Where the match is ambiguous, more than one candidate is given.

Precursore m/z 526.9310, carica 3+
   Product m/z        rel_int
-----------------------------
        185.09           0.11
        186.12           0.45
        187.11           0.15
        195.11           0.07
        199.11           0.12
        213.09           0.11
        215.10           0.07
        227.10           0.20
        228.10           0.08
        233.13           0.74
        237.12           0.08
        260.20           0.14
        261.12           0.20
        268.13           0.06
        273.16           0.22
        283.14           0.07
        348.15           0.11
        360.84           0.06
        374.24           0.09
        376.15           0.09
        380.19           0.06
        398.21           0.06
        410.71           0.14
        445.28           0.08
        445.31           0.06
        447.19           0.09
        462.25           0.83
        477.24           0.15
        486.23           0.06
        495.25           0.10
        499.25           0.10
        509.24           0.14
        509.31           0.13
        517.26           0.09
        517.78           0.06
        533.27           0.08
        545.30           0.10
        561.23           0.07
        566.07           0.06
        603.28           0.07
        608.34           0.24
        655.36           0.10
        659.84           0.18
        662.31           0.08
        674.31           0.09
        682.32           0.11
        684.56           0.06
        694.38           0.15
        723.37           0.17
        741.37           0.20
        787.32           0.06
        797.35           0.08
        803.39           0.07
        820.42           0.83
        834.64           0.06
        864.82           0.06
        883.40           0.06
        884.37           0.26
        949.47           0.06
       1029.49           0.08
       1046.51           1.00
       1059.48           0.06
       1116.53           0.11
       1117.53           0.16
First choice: PYSGKPEPDYANLK [secure]
Modified residues: none; Formula: C72H107N17O23; Bond coverage: 11 of 13; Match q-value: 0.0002; Protein: Adenylylsulfate reductase, beta subunit (aspB, Q8KE28); Protein's organism: Chlorobaculum tepidum; Residues whose order the peaks leave open: G4-K5, L13-K14
Peak assignments:
m/z 260.20: y2
m/z 374.24: y3
m/z 445.28: y4
m/z 608.34: y5
m/z 723.37: y6
m/z 820.42: y7
m/z 410.71: y7++
m/z 949.47: y8
m/z 1046.51: y9
m/z 659.84: y12++
m/z 741.37: y13++
m/z 261.12: b2
m/z 348.15: b3
m/z 533.27: b5
m/z 380.19: b7++
m/z 486.23: b9++
m/z 603.28: b11++
m/z 803.39: y7-NH3
m/z 1029.49: y9-NH3
m/z 233.13: a2
m/z 185.09: int(PD-CO)
m/z 186.12: int(GK)
m/z 199.11: int(PE-CO)
m/z 213.09: int(PD)
m/z 227.10: int(PE)
m/z 273.16: int(SGK)
m/z 376.15: int(PDY)
m/z 447.19: int(PDYA)
m/z 561.23: int(PDYAN)
m/z 674.31: int(PDYANL)

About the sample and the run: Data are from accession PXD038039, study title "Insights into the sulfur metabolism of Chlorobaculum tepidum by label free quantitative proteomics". Sample species: Chlorobaculum tepidum TLS. Experimental condition: material: whole cell lysate; time: 40 hours post incubation. Proteolytic enzyme: trypsin. Fragmentation by HCD.